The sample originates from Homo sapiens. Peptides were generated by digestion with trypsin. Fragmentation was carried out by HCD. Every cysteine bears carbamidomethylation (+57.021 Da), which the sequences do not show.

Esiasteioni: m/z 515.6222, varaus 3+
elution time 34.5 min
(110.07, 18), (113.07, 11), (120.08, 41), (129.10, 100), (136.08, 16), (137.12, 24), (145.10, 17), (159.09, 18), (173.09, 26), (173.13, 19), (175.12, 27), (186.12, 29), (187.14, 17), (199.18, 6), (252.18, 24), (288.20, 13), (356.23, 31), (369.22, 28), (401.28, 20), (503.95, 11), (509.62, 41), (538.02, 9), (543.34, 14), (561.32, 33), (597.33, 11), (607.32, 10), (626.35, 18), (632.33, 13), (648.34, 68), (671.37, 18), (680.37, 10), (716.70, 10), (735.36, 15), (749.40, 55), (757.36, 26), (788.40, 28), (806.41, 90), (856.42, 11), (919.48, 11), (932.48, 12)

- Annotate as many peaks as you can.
  175.12,y(1)
186.12,b(2)
288.20,y(2)
401.28,y(3)
509.62,p-H2O^3
561.32,y(4)
607.32,y(11)-H2O^2
626.35,b(6)
648.34,y(5)
671.37,y(12)-H2O^2
680.37,y(12)^2
749.40,y(6)
788.40,y(7)-H2O
806.41,y(7)

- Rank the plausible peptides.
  {"GKKPTNLGTSCLLR": 0.99}

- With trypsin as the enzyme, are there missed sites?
  Count: 1. Location: after K2.

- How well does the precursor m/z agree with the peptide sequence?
  Error -3.7 ppm vs. calculated m/z 515.6241.